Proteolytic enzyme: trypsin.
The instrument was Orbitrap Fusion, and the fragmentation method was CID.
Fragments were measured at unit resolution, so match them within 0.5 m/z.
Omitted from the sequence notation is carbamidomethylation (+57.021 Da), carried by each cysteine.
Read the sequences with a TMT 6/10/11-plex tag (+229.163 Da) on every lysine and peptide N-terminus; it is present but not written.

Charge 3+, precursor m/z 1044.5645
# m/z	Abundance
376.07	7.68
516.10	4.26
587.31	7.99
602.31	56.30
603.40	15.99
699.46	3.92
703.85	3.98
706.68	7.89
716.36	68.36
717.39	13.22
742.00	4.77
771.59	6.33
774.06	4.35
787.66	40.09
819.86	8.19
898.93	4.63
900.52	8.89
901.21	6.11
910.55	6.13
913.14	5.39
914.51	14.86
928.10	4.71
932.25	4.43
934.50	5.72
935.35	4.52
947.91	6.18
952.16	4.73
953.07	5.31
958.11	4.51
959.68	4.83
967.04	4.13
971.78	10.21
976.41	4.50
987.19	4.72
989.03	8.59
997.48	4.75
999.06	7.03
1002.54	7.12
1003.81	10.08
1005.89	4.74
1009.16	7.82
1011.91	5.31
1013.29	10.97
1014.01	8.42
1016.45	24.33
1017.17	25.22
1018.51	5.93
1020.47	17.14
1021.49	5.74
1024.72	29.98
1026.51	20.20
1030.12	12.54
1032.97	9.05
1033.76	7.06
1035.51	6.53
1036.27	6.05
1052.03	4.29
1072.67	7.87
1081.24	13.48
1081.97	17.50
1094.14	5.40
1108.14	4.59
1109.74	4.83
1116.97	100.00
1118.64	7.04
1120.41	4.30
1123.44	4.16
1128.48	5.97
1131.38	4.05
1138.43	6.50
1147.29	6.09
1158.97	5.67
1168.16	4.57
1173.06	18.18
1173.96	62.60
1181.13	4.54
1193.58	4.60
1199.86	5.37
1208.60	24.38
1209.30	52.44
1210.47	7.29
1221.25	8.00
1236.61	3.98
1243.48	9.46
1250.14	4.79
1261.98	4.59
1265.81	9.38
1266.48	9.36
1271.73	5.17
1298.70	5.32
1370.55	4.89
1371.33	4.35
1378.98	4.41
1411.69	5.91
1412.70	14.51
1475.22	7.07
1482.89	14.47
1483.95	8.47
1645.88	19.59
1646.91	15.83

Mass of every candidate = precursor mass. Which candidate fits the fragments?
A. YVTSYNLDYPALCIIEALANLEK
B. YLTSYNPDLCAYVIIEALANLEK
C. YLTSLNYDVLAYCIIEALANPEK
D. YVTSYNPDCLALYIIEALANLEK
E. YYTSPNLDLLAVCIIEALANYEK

YLTSLNYDVLAYCIIEALANPEK (C). Per candidate, the matched b and y ions number 4 for A, 8 for B, 14 for C, 4 for D and 4 for E.

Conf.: 99%
Peak annotations:
1116.97 b17++
716.36 y4
602.31 y3
787.66 y5
1024.72 y16++
1208.60 b19++
1645.88 b12
1173.06 b18++
603.40 y3 isotope
1646.91 b12 isotope
1482.89 b11
1081.24 b16++
717.39 y4 isotope
971.78 y7
1265.81 b20++
900.52 y6
1483.95 b11 isotope
1411.69 b10
1298.70 b9
742.00 b11++
967.04 y15++
699.46 y4-NH3